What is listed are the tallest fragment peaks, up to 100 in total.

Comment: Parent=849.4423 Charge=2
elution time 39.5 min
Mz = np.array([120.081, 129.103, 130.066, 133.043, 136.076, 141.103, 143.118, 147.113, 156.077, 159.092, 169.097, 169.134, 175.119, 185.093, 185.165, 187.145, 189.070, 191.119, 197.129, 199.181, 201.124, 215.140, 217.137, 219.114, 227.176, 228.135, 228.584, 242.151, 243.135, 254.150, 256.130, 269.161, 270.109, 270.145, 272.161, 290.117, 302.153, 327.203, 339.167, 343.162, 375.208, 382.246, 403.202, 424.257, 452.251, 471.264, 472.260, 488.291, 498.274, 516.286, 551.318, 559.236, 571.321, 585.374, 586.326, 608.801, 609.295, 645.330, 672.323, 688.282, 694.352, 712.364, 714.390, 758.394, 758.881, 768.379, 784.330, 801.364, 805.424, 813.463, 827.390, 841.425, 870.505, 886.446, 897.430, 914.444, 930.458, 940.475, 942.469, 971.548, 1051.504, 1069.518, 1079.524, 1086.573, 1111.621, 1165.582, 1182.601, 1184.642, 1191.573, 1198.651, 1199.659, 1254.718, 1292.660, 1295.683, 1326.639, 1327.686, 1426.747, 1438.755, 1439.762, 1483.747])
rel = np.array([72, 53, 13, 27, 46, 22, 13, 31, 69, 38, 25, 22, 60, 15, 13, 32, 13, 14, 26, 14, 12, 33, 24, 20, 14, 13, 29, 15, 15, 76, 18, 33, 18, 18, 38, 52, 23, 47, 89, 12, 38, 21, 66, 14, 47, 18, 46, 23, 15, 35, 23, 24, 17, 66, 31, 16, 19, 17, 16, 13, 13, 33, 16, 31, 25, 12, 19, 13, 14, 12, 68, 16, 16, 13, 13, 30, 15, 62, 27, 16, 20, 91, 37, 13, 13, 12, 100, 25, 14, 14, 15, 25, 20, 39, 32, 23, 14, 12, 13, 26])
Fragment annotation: 156.08 -> y1, 187.15 -> a2, 197.13 -> b2-H2O, 215.14 -> b2, 254.15 -> b3-H2O, 269.16 -> y2, 272.16 -> b3, 290.12 -> int(TGM), 302.15 -> int(GML), 343.16 -> int(IDN), 375.21 -> a4, 382.25 -> y3, 403.20 -> b4, 488.29 -> a5, 498.27 -> b5-H2O, 516.29 -> b5, 694.35 -> y6-H2O, 712.36 -> y6, 827.39 -> y7, 940.48 -> y8, 1051.50 -> y9-H2O, 1069.52 -> y9, 1165.58 -> y10-NH3, 1182.60 -> y10, 1295.68 -> y11, 1483.75 -> y13
ID: ITGMLLEIDNSELLH (confidence 99%)
Monoisotopic mass: 1696.8706 Da; Mass error: -0.3 ppm; Matched intensity: 38%; Backbone bonds with an ion: 11 of 14; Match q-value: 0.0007; Measured neutral mass: 1696.870 Da; Residues the ladder does not order: I1-T2, N10-E12

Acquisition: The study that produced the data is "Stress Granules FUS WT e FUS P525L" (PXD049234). The sample derives from Homo sapiens. Conditions of this sample: material: stress granule immunoprecipitate; genotype: FUS wild type; treatment: anti-GFP pull-down (GFP-G3BP1); stress: sodium arsenite 0.5 mM. Proteins were digested with trypsin. Setup: Orbitrap Exploris 480, HCD.